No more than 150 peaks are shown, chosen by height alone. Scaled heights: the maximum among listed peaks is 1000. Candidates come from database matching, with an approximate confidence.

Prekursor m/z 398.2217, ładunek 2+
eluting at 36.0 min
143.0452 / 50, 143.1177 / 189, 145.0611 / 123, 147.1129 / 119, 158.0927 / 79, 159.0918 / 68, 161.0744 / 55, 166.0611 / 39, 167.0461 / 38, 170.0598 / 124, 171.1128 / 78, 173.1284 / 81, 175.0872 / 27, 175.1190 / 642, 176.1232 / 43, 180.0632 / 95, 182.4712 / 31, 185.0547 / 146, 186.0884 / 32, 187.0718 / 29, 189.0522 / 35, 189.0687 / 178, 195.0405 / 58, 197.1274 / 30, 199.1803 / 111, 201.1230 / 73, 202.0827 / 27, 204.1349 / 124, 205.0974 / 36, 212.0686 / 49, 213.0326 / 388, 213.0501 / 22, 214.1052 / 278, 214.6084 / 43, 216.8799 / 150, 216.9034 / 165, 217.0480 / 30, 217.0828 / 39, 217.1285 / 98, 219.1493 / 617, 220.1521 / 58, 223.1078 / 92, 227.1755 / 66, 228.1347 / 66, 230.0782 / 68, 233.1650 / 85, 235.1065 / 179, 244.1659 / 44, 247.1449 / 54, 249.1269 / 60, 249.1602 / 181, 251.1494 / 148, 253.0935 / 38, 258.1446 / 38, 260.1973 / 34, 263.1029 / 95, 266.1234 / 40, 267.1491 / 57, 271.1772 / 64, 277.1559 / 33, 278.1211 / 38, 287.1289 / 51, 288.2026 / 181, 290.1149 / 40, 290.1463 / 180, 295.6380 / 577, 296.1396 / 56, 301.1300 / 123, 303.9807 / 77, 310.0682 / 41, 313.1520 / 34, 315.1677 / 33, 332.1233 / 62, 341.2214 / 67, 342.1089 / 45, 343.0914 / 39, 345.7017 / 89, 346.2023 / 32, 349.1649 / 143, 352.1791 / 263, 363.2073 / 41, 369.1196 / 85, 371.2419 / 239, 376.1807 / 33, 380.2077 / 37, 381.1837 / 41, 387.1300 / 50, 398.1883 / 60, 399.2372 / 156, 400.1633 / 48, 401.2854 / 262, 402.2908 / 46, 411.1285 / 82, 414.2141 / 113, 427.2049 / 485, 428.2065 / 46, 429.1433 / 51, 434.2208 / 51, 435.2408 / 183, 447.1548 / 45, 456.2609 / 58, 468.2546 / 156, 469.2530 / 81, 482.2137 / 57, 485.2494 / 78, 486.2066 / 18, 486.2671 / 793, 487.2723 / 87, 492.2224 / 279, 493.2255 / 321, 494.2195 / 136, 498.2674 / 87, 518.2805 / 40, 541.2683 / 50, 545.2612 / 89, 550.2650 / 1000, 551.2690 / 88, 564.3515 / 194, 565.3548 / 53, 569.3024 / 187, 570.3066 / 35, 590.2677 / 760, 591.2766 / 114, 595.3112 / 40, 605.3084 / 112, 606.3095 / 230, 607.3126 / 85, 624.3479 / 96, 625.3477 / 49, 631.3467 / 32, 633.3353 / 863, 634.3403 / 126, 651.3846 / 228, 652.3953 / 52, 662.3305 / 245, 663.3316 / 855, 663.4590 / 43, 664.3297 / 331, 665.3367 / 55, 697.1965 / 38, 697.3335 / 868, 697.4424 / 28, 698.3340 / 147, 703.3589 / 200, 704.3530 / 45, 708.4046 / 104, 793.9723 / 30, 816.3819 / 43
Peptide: SGSYLIR
Confidence: fairly high
PTMs: none
Chemical formula: C35H58N10O11
Mass error: +0.2 ppm
Intensity explained: 11%
Backbone bonds with an ion: 6 of 6
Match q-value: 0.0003
Fragment assignments: 175.12 is y1; 288.20 is y2; 401.29 is y3; 564.35 is y4; 651.38 is y5; 708.40 is y6; 145.06 is b2; 158.09 is y1-NH3; 271.18 is y2-NH3; 345.70 is y6-H2O 2+; 176.12 is y1 isotope; 346.20 is y6-H2O 2+ isotope; 402.29 is y3 isotope; 565.35 is y4 isotope

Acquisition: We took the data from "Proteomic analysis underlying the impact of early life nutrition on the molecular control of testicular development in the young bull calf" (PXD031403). Biological source: Bos taurus. Sample conditions: material: testes parenchyma. The protein sample was treated with trypsin for digestion. Fragment spectra were generated by HCD and measured on Q Exactive.